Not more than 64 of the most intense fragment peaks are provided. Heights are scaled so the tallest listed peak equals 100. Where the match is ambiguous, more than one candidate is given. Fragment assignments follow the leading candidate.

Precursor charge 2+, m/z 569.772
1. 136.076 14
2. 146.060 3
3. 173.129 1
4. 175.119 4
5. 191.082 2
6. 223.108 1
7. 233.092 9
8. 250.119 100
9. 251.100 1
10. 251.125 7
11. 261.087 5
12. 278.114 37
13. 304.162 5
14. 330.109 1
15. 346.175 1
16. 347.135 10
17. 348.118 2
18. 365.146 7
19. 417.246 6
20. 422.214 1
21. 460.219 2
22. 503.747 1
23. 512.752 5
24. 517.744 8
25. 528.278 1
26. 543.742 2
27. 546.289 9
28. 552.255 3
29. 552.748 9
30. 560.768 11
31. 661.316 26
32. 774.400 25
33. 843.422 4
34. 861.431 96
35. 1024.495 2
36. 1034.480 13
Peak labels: {"y1 +R": 175.119, "y2 +E": 304.162, "y3 +I": 417.246, "y4 +E": 546.289, "y5 +D": 661.316, "y6 +L": 774.400, "y7 +S": 861.431, "y8 +Y": 1024.495, "y8²⁺": 512.752, "b2 +NY": 278.114, "b3 +S": 365.146, "y4-H2O": 528.278, "y7-H2O": 843.422, "y7-H2O²⁺": 422.214, "y8-H2O²⁺": 503.747, "b2-NH3": 261.087, "b3-H2O": 347.135, "b3-NH3": 348.118, "b4-H2O": 460.219, "a2": 250.119, "precursor-H2O²⁺": 560.768, "imm Y": 136.076}
Sequence: NYSLDEIER (almost certain)
Modifications: none; Monoisotopic mass: 1137.5302 Da; Cleavages seen: 8 of 8; Measured neutral mass: 1137.529 Da

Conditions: The sample: run type: standard. Fragmentation was carried out by HCD. Sample: chemically synthesised peptides.